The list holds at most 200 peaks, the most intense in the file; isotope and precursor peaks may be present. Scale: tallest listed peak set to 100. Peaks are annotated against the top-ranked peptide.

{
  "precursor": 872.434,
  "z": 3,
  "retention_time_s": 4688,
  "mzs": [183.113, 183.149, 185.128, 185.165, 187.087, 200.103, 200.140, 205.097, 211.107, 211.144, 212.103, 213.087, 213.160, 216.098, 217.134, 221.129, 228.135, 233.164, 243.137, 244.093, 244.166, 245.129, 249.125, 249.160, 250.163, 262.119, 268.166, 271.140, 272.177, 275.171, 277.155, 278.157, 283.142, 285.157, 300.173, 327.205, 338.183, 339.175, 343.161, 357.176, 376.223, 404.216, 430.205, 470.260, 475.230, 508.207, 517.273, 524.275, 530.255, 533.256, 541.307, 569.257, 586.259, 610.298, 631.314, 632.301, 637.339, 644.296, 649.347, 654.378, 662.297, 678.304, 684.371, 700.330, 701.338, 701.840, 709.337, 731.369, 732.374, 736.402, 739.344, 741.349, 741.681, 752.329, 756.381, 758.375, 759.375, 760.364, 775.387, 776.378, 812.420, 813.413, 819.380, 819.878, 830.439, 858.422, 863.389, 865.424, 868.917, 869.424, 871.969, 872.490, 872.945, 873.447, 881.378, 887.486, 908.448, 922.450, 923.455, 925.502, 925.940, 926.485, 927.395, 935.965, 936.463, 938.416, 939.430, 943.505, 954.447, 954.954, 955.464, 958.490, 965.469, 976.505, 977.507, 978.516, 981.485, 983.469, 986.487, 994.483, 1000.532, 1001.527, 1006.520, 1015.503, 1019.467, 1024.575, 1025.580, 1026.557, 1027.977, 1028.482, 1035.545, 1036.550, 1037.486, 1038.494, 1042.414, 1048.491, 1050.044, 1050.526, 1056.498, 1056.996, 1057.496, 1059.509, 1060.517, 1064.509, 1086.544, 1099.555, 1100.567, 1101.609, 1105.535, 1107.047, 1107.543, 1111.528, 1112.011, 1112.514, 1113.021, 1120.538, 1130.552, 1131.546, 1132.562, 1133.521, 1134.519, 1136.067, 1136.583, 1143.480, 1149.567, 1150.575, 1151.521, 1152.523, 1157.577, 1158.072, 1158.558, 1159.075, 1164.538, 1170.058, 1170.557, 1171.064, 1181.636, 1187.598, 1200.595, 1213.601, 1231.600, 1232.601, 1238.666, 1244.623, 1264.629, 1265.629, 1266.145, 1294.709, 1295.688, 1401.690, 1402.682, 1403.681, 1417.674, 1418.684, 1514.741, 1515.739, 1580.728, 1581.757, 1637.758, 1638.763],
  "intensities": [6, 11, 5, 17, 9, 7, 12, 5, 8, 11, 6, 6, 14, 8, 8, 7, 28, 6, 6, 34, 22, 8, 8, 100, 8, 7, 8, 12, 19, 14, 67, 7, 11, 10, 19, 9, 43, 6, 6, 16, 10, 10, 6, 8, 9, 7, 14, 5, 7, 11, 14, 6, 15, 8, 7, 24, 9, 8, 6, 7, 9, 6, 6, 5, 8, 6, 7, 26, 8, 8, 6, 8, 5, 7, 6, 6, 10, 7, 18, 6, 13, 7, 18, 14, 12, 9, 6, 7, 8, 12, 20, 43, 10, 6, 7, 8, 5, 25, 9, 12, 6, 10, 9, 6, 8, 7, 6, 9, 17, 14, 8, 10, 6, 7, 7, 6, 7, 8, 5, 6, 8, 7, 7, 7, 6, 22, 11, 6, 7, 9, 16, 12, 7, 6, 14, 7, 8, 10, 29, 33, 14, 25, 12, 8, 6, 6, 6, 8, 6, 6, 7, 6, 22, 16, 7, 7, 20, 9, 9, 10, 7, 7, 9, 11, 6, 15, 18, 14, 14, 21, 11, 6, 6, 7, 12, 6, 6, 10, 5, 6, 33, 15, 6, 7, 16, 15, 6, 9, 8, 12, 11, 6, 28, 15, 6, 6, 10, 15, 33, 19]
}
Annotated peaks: [(249.160, "a2"), (277.155, "b2"), (1637.758, "y14"), (1056.996, "y19++ isotope"), (1231.600, "y11"), (1056.498, "y19++"), (1417.674, "y12"), (1059.509, "y9"), (922.450, "y8"), (1112.011, "y20-NH3++"), (1130.552, "y10"), (1638.763, "y14 isotope"), (775.387, "y7"), (819.380, "y14++"), (954.447, "y17++"), (1112.514, "y20-NH3++ isotope"), (1232.601, "y11 isotope"), (1418.684, "y12 isotope"), (275.171, "y3"), (954.954, "y17++ isotope"), (819.878, "y14++ isotope"), (1057.496, "y19++ 2nd isotope"), (271.140, "GNV internal"), (1170.557, "y21++ isotope"), (869.424, "y15++ isotope"), (1060.517, "y9 isotope"), (200.140, "y2-H2O"), (533.256, "y5"), (404.216, "y4"), (1580.728, "y13"), (285.157, "VQG internal"), (376.223, "b3"), (662.297, "y6"), (923.455, "y8 isotope"), (1131.546, "y10 isotope"), (1028.482, "y18++ isotope"), (250.163, "a2 isotope"), (644.296, "y6-H2O"), (868.917, "y15++"), (955.464, "y17++ 2nd isotope"), (530.255, "y9++"), (1113.021, "y20-NH3++ 2nd isotope"), (278.157, "b2 isotope"), (1170.058, "y21++"), (262.119, "GFG internal"), (1120.538, "y20++"), (1027.977, "y18++"), (709.337, "y12++"), (1111.528, "y20-H2O++"), (1213.601, "y11-H2O"), (1171.064, "y21++ 2nd isotope"), (925.940, "y16++"), (1019.467, "y18-NH3++"), (700.330, "y12-H2O++")]
What it could be:
* YIVQGFGNVGYWTAHFLEEEGAK (0.90)
Bonds covered: 19 of 22; Neutral mass: 2614.280 Da; Residues whose order the peaks leave open: Y1-I2, G21-K23

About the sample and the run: The sample analysed here came from Maribacter sp. MAR_2009_72. Conditions of this sample: strain: MAR_2009_72 (DSM 29384); material: cells; medium: HaHa_100V with 0.3 g/L casamino acids; treatment: galactose; dose: 2 g/L; time: harvest at OD600 0.25. Cleaved with trypsin. Mass spectrometer: Q Exactive HF. Fragmentation method: HCD.